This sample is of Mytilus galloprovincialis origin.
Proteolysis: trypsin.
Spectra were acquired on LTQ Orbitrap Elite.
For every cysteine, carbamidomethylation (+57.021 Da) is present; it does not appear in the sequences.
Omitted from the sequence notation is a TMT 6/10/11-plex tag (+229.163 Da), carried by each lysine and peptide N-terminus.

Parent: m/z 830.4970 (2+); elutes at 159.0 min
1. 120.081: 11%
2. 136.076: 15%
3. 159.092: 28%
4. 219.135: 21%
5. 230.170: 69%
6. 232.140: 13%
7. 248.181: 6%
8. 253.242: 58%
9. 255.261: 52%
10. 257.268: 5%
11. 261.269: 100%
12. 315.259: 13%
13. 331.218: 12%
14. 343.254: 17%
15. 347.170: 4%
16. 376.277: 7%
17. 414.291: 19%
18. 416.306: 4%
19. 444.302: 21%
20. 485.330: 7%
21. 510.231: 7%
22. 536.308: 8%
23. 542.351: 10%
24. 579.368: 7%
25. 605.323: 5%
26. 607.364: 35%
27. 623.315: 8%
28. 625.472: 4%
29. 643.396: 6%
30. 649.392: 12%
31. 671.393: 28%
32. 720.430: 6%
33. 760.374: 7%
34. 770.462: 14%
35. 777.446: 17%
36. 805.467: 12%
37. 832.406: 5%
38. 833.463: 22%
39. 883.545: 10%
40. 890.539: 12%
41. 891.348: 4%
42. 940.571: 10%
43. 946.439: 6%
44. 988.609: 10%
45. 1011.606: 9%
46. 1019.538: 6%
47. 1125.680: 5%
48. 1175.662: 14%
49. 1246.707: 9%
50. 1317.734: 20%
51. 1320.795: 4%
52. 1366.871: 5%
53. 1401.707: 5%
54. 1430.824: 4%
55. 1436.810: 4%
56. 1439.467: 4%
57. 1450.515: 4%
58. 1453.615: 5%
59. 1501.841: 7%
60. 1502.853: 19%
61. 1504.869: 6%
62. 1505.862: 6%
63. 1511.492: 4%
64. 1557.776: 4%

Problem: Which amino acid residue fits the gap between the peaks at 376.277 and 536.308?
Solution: The difference is 160.031, which corresponds to cysteine (C) with carbamidomethylation, residue mass 160.031.

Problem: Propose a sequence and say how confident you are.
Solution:
1) IAAGEVLGALCK (confidence 99%)

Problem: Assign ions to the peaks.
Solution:
230.170  intact tag
671.393  b5
1317.734  y11
414.291  b2
777.446  y5
343.254  b1
1175.662  y9
770.462  b6
315.259  a1
649.392  y3
890.539  y6
542.351  b4
883.545  b7
940.571  b8
1011.606  b9
1246.707  y10
536.308  y2
376.277  y1
485.330  b3
643.396  a5
720.430  y4

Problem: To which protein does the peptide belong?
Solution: Dynein axonemal assembly factor 5 TPR repeats domain-containing protein (MGAL_10B021926, A0A8B6HS34), residues 98 to 109.

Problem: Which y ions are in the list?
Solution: y1, y2, y3, y4, y5, y6, y9, y10 and y11.

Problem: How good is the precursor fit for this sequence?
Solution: Error 0.0 ppm vs. calculated m/z 830.4970.